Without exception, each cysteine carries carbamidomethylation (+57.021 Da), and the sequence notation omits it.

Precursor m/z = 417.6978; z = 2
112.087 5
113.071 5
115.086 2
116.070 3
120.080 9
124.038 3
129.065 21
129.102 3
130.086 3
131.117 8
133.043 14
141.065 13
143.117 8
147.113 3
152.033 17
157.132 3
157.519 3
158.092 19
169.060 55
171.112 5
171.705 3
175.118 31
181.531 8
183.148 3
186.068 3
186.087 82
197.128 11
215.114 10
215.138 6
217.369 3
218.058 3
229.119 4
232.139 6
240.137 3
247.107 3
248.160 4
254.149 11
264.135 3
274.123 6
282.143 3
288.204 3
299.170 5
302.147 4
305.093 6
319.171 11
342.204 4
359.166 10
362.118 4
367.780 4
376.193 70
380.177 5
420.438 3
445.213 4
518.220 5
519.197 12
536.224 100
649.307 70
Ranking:
* GQLCGSGR	0.99
Monoisotopic mass: 833.3814 Da; Error: -0.4 ppm; Cleavages seen: 6 of 7; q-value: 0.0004; Measured neutral mass: 833.381 Da
Ion assignments: 175.118 is y1, 232.139 is y2, 319.171 is y3, 376.193 is y4, 536.224 is y5, 649.307 is y6, 186.087 is b2, 299.170 is b3, 215.114 is y2-NH3, 302.147 is y3-NH3, 359.166 is y4-NH3, 519.197 is y5-NH3, 380.177 is y7-H2O++, 169.060 is b2-NH3, 282.143 is b3-NH3, 158.092 is a2, 218.058 is CG internal, 274.123 is LC internal, 305.093 is CGS internal, 112.087 is R-NH3 immonium, 133.043 is C(cam) immonium

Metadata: The sample under study is from Mus musculus. Sample conditions: material: liver extracellular matrix scaffold; genotype: wild type (Mfap2+/+ littermate); treatment: carbon tetrachloride (CCl4) injection; time: 8 weeks of CCl4; extract: decellularized insoluble matrix, in-solution digest. The digestion used trypsin. Acquisition details: instrument LTQ Orbitrap Elite, fragmentation HCD.